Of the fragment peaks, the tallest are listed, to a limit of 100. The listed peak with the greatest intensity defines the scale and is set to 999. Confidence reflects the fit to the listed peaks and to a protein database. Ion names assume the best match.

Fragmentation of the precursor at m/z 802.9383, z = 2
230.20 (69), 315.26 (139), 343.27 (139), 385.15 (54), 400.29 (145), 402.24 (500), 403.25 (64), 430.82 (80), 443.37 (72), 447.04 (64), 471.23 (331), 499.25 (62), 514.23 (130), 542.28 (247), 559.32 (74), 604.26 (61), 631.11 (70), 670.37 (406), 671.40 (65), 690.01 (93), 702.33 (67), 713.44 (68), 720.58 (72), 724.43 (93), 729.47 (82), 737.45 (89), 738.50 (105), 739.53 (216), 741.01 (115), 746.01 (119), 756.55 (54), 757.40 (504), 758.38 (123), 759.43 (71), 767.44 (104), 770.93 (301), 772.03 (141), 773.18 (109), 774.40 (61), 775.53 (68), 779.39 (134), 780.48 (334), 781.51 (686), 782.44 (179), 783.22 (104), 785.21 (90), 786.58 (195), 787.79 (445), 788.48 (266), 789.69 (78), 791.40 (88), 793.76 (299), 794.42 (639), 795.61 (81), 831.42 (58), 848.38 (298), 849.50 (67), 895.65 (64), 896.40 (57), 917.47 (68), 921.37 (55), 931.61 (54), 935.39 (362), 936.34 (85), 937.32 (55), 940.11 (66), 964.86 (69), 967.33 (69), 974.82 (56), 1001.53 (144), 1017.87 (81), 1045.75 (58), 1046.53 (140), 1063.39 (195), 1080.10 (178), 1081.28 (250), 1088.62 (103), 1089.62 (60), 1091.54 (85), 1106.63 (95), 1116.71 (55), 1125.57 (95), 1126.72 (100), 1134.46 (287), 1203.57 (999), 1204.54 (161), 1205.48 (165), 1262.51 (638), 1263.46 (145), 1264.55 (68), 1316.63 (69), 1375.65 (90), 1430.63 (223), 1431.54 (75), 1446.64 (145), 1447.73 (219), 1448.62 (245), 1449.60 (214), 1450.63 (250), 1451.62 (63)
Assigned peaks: 1203.57: b(10); 1262.51: y(12); 757.40: b(6); 402.24: y(3); 670.37: b(5); 935.39: y(8); 471.23: b(3); 793.76: parent-H2O^2; 848.38: y(7); 1134.46: y(10); 542.28: b(4); 1430.63: b(12); 1063.39: y(9); 1205.48: y(11); 1204.54: b(10)+i; 1263.46: y(12)+i; 400.29: b(2); 1001.53: b(8); 315.26: a(1); 343.27: b(1); 514.23: a(4); 758.38: b(6)+i; 1088.62: b(9); 936.34: y(8)+i; 1431.54: b(12)+i; 443.37: a(3); 1316.63: b(11); 917.47: y(8)-H2O; 849.50: y(7)+i; 671.40: b(5)+i; 403.25: y(3)+i; 499.25: y(4)-H2O; 604.26: y(5); 1089.62: b(9)+i; 831.42: y(7)-NH3; 385.15: y(3)-NH3
Assignment: (+229.16)-LGAAQSPFSDLNR
Estimated confidence: confident, 99%
Mass error: +6.2 ppm
Matched intensity: 46%
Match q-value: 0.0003
Organism: Mus musculus

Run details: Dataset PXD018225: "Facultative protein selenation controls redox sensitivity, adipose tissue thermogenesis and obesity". organism=Mus musculus. Proteolytic enzyme: trypsin. The measurements used LTQ Orbitrap Velos as the mass spectrometer and CID for fragmentation. Fragment m/z values are accurate only to about 0.5.